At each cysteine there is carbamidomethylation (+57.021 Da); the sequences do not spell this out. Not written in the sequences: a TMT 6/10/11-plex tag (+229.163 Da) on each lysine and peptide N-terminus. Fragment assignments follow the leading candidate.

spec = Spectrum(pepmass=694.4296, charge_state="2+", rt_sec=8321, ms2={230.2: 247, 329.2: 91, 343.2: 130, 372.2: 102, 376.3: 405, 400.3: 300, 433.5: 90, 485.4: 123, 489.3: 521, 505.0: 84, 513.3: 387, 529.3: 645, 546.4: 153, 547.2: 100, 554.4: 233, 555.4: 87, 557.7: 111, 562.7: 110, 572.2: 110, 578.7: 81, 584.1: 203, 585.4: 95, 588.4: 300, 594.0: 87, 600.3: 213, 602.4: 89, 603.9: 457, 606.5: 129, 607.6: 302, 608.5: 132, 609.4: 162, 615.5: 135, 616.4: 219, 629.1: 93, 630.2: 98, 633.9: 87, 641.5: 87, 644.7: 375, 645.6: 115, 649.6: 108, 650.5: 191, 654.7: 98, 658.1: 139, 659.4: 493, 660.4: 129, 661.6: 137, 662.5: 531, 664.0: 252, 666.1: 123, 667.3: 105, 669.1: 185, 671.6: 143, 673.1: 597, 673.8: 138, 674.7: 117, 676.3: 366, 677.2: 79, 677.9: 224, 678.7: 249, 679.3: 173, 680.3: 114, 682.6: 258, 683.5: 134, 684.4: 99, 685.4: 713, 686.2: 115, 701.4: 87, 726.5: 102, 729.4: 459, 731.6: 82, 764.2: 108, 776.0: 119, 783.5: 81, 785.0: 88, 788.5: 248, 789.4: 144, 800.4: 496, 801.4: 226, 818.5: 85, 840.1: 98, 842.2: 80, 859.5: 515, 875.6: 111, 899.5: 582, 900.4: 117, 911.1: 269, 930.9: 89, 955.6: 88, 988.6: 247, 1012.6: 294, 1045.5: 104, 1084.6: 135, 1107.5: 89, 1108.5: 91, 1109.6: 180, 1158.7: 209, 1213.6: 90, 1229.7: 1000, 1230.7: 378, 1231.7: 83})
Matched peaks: 376.3 y1+ +K, 489.3 y2+ +L, 588.4 y3+ +V, 659.4 y4+ +A, 788.5 y5+ +E, 859.5 y6+ +A, 988.6 y7+ +E, 400.3 b2+ +GL, 529.3 b3+ +E, 600.3 b4+ +A, 729.4 b5+ +E, 800.4 b6+ +A, 899.5 b7+ +V, 1012.6 b8+ +L, 1084.6 y8-NH3+, 372.2 a2+, 685.4 prec-H2O++, 660.4 y4+ M+1, 789.4 y5+ M+1, 801.4 b6+ M+1, 900.4 b7+ M+1
Interpretation: GLEAEAVLK
Certainty: 99%
Molecular formula: C57[13C]8H112N12[15N]2O18; Calculated monoisotopic mass: 1386.8488 Da; Precursor mass error: -3.0 ppm; Matched intensity: 35%; Backbone bonds with an ion: 7 of 8; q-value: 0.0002; Protein match: Guanylate-binding protein 2 (Gbp2, Q63663); Species: Rattus norvegicus; Order not shown by the fragments: G1-L2

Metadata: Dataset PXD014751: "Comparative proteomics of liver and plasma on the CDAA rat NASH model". The material is from Rattus norvegicus. Conditions of this sample: strain: Han Wistar (RjHan:WI); time: 12 weeks on diet; diet: CDAA and CSAA animals mixed in one TMT plex. The peptides result from digestion with trypsin. Which instrument and fragmentation? Orbitrap Fusion Lumos and CID. MS2 resolution: low (0.5 m/z tolerance).